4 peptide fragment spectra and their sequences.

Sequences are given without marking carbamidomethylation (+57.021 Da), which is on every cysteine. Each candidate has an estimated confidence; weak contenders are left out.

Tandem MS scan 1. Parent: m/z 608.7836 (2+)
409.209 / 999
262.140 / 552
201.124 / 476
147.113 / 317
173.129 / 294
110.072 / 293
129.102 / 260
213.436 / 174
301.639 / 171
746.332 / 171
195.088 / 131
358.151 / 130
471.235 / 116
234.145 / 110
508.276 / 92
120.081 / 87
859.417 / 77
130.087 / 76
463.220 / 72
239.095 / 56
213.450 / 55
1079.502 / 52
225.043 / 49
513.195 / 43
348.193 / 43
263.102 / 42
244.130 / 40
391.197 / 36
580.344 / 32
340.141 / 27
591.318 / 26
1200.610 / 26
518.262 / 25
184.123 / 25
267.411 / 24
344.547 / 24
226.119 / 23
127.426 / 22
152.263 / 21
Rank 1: HGYLPNEGDSK (confident)
Share of listed intensity explained: 34%
Fragment assignments: y1 = 147.113, imm(H) = 110.072, y1-H2O = 129.102, y7 = 746.332, b2 = 195.088, b3 = 358.151, b4 = 471.235, y2 = 234.145, y8 = 859.417, y1-NH3 = 130.087, y10 = 1079.502, int PNEGD = 513.195, b3-H2O = 340.141

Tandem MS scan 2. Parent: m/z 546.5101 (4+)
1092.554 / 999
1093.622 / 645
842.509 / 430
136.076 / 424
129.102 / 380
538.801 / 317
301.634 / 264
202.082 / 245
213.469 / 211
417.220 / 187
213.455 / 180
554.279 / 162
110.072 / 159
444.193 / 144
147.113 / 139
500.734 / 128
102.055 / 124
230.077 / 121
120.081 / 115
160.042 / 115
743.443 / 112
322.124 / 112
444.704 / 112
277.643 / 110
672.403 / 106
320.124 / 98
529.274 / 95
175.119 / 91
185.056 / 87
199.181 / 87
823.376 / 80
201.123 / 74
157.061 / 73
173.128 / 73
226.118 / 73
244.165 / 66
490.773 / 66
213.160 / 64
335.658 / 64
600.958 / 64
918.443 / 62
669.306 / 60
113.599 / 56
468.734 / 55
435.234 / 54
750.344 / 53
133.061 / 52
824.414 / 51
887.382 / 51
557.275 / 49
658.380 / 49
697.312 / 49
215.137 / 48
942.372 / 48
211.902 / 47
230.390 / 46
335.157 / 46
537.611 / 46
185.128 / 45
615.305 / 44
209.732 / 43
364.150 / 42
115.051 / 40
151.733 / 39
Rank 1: SNYEADKYVLIM[+15.9949]AN[+0.9840]HGGGAR (fairly confident)
Share of listed intensity explained: 27%
Fragment assignments: imm(Y) = 136.076, b2 = 202.082, y5 = 417.220, y6 = 554.279, imm(H) = 110.072, y9^2+ = 444.193, y10^2+ = 500.734, imm(E) = 102.055, y6^2+ = 277.643, y1 = 175.119, b2-NH3 = 185.056, y9-CH4SO = 823.376, y7 = 669.306, y10-CH4SO^2+ = 468.734, y9 = 887.382, y11^2+ = 557.275, y7^2+ = 335.157, int YEA = 364.150

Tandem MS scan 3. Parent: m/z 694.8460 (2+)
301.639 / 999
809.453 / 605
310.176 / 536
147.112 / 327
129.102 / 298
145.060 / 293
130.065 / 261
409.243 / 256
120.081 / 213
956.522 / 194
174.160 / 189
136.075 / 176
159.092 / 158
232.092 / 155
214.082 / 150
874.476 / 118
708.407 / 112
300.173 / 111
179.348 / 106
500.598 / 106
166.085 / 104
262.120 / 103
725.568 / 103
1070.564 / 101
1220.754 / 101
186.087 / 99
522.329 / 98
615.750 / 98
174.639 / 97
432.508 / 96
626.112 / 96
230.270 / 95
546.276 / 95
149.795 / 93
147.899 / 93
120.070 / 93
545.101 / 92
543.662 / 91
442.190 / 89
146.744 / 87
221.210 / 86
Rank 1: SGSSNFTWLVYK (confident)
Share of listed intensity explained: 53%
Fragment assignments: y6 = 809.453, y2 = 310.176, y1 = 147.112, y1-H2O = 129.102, b2 = 145.060, y3 = 409.243, imm(F) = 120.081, y7 = 956.522, imm(Y) = 136.075, imm(W) = 159.092, b3 = 232.092, b3-H2O = 214.082, y5 = 708.407, int WL = 300.173, int NF = 262.120, y8 = 1070.564, y4 = 522.329

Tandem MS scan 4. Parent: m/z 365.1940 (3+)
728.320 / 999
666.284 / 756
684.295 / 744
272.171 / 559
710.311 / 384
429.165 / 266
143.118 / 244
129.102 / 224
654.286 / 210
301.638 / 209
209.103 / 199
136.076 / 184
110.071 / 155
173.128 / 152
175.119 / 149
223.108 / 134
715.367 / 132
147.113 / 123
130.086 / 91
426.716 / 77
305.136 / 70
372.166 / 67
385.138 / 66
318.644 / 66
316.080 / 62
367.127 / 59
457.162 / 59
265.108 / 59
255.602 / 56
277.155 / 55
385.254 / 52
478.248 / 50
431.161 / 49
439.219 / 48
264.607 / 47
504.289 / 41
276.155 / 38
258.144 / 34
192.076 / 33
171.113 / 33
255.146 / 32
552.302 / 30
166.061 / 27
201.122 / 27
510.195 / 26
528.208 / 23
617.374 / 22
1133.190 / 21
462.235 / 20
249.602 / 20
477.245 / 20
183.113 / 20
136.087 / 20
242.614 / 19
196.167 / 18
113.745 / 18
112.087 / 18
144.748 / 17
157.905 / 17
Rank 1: AVAHYLYEK (confident)
Share of listed intensity explained: 19%
Fragment assignments: a2 = 143.118, y1-H2O = 129.102, imm(Y) = 136.076, imm(H) = 110.071, y5 = 715.367, y1 = 147.113, y1-NH3 = 130.086, y6^2+ = 426.716, y3 = 439.219, y2 = 276.155, y2-H2O = 258.144, b2 = 171.113, y4 = 552.302, y7^2+ = 462.235

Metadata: Digestion of the proteins employed trypsin. Measurements were performed with Q Exactive HF-X as the instrument. Where isotope peaks gave a fragment's charge, it was converted to its singly charged m/z.